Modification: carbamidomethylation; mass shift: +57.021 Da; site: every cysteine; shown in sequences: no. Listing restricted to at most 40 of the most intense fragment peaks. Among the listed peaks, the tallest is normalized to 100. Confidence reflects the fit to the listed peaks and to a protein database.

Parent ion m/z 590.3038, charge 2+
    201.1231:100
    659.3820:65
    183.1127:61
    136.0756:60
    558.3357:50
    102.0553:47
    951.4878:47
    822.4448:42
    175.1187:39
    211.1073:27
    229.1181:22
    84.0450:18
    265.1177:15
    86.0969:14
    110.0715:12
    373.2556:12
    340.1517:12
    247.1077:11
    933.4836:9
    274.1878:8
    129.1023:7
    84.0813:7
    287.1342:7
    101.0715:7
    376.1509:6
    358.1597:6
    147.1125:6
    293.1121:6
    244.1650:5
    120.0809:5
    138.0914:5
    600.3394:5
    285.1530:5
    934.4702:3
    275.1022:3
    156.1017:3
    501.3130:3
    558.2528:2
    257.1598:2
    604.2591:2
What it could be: {"EVEYTGQVVR": "99%"}
Modifications: none
Molecular formula: C51H82N14O18
Mass error: -0.1 ppm
Matched intensity: 82%
Cleavages seen: 8 of 9
Order not shown by the fragments: E1-V2
What each peak is: 175.1187 -> y1, 274.1878 -> y2, 373.2556 -> y3, 501.3130 -> y4, 558.3357 -> y5, 659.3820 -> y6, 822.4448 -> y7, 951.4878 -> y8, 229.1181 -> b2, 358.1597 -> b3, 257.1598 -> y2-NH3, 933.4836 -> y8-H2O, 934.4702 -> y8-NH3, 211.1073 -> b2-H2O, 340.1517 -> b3-H2O, 604.2591 -> b5-H2O, 102.0553 -> a1, 201.1231 -> a2, 247.1077 -> YT-H2O internal, 265.1177 -> YT internal, 275.1022 -> EY-H2O internal, 285.1530 -> GQV internal, 287.1342 -> TGQ internal, 293.1121 -> EY internal, 84.0450 -> immonium E-H2O, 101.0715 -> immonium Q, 136.0756 -> immonium Y

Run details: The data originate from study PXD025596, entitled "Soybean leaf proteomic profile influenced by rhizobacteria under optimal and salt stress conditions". Sample organism: Glycine max. Proteins were proteolysed with trypsin. Measurements were performed with Q Exactive HF as the instrument.